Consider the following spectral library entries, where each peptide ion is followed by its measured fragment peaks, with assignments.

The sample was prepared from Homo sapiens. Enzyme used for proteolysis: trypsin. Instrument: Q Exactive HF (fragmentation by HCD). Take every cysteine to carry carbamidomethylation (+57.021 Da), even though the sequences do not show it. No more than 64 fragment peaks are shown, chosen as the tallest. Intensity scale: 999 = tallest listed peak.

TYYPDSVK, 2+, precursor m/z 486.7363
120.081; 52 | 129.102; 256 = y1-H2O+ | 130.086; 96 = y1-NH3+ | 133.043; 19 | 136.076; 406 = immonium Y |
147.113; 131 = y1+ | 159.113; 20 | 174.092; 25 | 175.120; 39 | 176.107; 17 |
183.149; 30 | 185.092; 27 = int(PD-CO) | 186.124; 17 | 192.102; 54 | 193.097; 60 |
199.180; 22 | 203.102; 18 | 204.135; 18 | 211.144; 34 | 213.087; 37 = int(PD) |
215.138; 18 | 216.135; 17 | 219.113; 17 | 233.129; 17 | 237.123; 999 = a2+ |
239.113; 16 | 240.135; 30 | 242.114; 15 | 244.166; 23 | 246.181; 34 = y2+ |
258.147; 38 | 260.123; 29 | 265.118; 174 = b2+ | 270.145; 31 | 272.171; 17 |
276.155; 31 | 282.107; 42 = int(PDS-H2O) | 299.139; 42 | 300.118; 67 = int(PDS) | 313.187; 18 |
321.177; 38 | 333.213; 116 = y3+ | 353.183; 28 | 371.192; 35 | 376.149; 19 = int(YPD) |
381.176; 50 | 389.240; 17 | 399.186; 43 = int(PDSV) | 431.216; 16 = y4-NH3+ | 445.173; 20 |
448.241; 65 = y4+ | 463.180; 33 = int(YPDS) | 516.243; 27 | 527.280; 22 = y5-H2O+ | 534.255; 49 |
544.237; 37 | 545.293; 376 = y5+ | 547.307; 20 | 562.243; 31 | 599.383; 29 |
690.347; 46 = y6-H2O+ | 708.356; 388 = y6+ | 710.374; 22 | 871.419; 31 = y7+
Estimated confidence: near certain, 99%

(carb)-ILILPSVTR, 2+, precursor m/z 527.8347
120.081; 14 | 129.102; 384 = a1+ | 139.825; 12 | 157.097; 601 = b1+ | 167.081; 12 = int(PS-H2O) |
175.119; 73 = y1+ | 185.092; 22 = int(PS) | 199.181; 138 = int(LI-CO) | 216.135; 11 | 227.175; 149 = int(LI) |
242.186; 51 = a2+ | 259.141; 27 = y2-NH3+ | 266.150; 29 = int(PSV-H2O) | 270.181; 884 = b2+ | 276.167; 17 = y2+ |
280.164; 99 = y5++ | 284.160; 19 = int(PSV) | 336.704; 18 = y6++ | 340.259; 30 = int(LIL) | 355.268; 34 = a3+ |
358.209; 11 = y3-NH3+ | 367.195; 13 | 375.234; 17 = y3+ | 383.265; 227 = b3+ | 462.263; 47 = y4+ |
541.310; 28 = y5-H2O+ | 542.295; 77 = y5-NH3+ | 559.319; 999 = y5+ | 654.398; 21 = y6-H2O+ | 655.378; 29 = y6-NH3+ |
672.212; 11 | 672.404; 579 = y6+ | 785.487; 489 = y7+ | 785.658; 16 | 808.415; 11 |
816.281; 11 | 898.571; 201 = y8+
Estimated confidence: very likely, 90%